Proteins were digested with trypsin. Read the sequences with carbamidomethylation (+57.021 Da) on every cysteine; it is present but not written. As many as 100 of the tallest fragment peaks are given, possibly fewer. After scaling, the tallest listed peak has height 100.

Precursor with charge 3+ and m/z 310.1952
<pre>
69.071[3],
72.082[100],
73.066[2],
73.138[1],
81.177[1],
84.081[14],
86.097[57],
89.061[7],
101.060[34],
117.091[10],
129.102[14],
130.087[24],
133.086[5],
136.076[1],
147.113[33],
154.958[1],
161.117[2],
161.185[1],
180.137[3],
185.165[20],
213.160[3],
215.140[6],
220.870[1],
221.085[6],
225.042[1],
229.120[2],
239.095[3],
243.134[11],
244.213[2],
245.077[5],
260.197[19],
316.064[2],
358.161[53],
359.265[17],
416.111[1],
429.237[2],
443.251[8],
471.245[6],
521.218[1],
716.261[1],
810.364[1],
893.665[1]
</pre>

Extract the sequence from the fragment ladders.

The neutral mass of the precursor (m/z 310.1952, 3+) is 927.564 Da.

y ladder (C-terminus first), start = water + proton (19.018):
y1 147.113: +128.095 = K
y2 260.197: +113.084 = L/I
y3 359.265: +99.068 = V
Last y -> MH+ (whole peptide): 569.31 = an unassigned stretch

The b series goes from the N-terminus, and its starting value is a proton (1.007):
b2 243.134: +242.127 = a gap that may be E + L/I, or K + N (this step gives no order)
b3 358.161: +115.027 = D
b4 471.245: +113.084 = L/I

Across the two ladders, b 471.245 to the complement of y 359.265: 99.07 = V

That gives [gap 242.127]DLVVLK; these steps do not settle the rest. Leu and Ile weigh the same, so both are written L.

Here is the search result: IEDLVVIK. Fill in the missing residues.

242.127 = IE (calculated 242.127)
Total: 927.564 Da calculated, 927.564 Da from the precursor.

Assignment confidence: firm, 99%
Fragment assignments: y1 147.113; y2 260.197; y3 359.265; y3^2 180.137; b2 243.134; b3 358.161; b4 471.245; y1-H2O 129.102; y1-NH3 130.087; a2 215.140; a4 443.251; internal LV-CO 185.165; internal LV 213.160; internal DL 229.120; internal ED 245.077; immonium V 72.082; immonium K-NH3 84.081; immonium L/I 86.097